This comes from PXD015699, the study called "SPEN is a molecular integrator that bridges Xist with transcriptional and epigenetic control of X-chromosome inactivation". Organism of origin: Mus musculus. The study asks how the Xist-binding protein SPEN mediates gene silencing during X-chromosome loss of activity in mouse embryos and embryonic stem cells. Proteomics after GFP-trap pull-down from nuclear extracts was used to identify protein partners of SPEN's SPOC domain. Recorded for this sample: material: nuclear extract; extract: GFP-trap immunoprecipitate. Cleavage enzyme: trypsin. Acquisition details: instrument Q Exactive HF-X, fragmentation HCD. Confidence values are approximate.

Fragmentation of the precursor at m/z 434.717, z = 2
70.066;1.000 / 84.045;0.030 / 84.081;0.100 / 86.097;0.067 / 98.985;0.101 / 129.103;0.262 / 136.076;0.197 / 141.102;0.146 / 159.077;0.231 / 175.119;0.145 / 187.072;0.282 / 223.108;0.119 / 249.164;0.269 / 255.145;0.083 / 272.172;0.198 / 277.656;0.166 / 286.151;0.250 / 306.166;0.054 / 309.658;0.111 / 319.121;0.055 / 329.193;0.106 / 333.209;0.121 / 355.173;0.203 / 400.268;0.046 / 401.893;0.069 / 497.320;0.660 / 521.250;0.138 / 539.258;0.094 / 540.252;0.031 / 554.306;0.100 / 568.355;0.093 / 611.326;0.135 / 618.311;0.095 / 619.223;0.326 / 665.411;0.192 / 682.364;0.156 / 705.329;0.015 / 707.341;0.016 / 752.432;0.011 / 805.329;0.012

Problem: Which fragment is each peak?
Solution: y1 +R 175.119; y2 +P 272.172; y3 +G 329.193; y6 +GAP 554.306; y6++ 277.656; y7 +Q 682.364; b2 +GE 187.072; y2-NH3 255.145; a2 159.077; Imm-P 70.066; Imm-E-H2O 84.045

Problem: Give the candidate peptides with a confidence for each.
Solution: GEQGAPGPR, 0.98

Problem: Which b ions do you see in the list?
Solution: b2.

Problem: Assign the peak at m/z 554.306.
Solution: The ion observed at m/z 554.306 is y6. It represents the last 6 residues (GAPGPR), charge 1+.

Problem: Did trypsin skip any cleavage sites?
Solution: It has none.

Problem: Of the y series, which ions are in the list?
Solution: y1, y2, y3, y6 and y7.